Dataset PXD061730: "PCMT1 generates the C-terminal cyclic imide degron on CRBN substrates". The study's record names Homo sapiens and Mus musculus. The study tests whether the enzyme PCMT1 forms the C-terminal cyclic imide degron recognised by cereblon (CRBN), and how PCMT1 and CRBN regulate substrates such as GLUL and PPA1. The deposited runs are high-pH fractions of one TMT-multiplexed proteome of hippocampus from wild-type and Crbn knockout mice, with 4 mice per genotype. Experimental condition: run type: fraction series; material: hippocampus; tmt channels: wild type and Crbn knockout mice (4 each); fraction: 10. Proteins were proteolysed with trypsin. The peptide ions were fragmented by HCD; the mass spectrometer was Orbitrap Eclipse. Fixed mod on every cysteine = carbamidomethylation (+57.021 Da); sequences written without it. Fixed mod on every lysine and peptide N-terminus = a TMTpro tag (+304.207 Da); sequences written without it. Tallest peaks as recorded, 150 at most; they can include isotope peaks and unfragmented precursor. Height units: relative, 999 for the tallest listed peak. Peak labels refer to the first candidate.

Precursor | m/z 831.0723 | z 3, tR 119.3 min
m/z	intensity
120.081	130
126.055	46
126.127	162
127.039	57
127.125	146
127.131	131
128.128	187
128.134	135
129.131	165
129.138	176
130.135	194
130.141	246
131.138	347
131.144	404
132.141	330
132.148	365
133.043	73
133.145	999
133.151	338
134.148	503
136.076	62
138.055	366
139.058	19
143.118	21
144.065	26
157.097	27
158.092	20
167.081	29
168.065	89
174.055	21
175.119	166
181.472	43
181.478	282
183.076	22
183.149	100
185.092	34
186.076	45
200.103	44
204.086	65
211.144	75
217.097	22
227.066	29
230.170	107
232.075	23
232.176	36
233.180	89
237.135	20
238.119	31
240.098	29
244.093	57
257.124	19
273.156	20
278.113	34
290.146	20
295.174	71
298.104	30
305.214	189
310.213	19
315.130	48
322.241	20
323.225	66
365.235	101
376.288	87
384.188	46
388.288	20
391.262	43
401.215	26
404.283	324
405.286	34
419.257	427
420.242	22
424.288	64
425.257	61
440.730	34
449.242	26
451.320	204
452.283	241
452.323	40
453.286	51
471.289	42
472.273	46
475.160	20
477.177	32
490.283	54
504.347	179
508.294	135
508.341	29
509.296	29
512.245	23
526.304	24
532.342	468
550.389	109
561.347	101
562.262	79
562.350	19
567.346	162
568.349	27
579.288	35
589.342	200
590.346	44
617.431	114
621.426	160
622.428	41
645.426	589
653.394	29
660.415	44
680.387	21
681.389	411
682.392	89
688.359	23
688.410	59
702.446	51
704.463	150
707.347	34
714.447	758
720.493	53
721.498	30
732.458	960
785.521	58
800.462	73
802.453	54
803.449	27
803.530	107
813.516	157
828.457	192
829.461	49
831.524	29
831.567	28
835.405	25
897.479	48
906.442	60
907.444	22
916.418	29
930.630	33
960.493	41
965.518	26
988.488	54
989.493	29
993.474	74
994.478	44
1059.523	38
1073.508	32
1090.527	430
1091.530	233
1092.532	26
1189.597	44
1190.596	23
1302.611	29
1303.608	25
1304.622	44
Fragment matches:
y1+: 175.12
y2+: 290.15
y4+: 579.29
y5+: 707.35
y6+: 835.41
y7+: 906.44
y8+: 993.47
y9+: 1090.53
y10+: 1189.60
y11+: 1304.62
b1+: 404.28
b2+: 567.35
b3+: 681.39
b4+: 828.46
b5+: 988.49
b6+: 1059.52
b8+: 1302.61
y1-NH3+: 158.09
y4-NH3+: 562.26
y9-NH3+: 1073.51
a1+: 376.29
a3+: 653.39
a4+: 800.46
a5+: 960.49
AQD internal: 315.13
PSAQ internal: 384.19
CAQD internal: 475.16
PSAQQ internal: 512.25
imm. F: 120.08
imm. C(cam): 133.04
imm. Y: 136.08
cleaved tag: 305.21
reporter ion: 126.13
reporter ion: 127.13
reporter ion: 127.13
reporter ion: 128.13
reporter ion: 128.13
reporter ion: 129.13
reporter ion: 129.14
reporter ion: 130.14
reporter ion: 130.14
reporter ion: 131.14
reporter ion: 131.14
reporter ion: 132.14
reporter ion: 132.15
reporter ion: 133.15
reporter ion: 133.15
reporter ion: 134.15
b1+ isotope: 405.29
b2+ isotope: 568.35
b3+ isotope: 682.39
b4+ isotope: 829.46
y7+ isotope: 907.44
b5+ isotope: 989.49
y8+ isotope: 994.48
y9+ isotope: 1091.53
y9+ 2nd isotope: 1092.53
y10+ isotope: 1190.60
b8+ isotope: 1303.61
Proposed peptides:
1. VYNFCAQDVPSAQQW[Trp->Kynurenin]VDR (0.85)
Calculated mass: 2490.1922 Da
Backbone bonds with an ion: 16 of 17
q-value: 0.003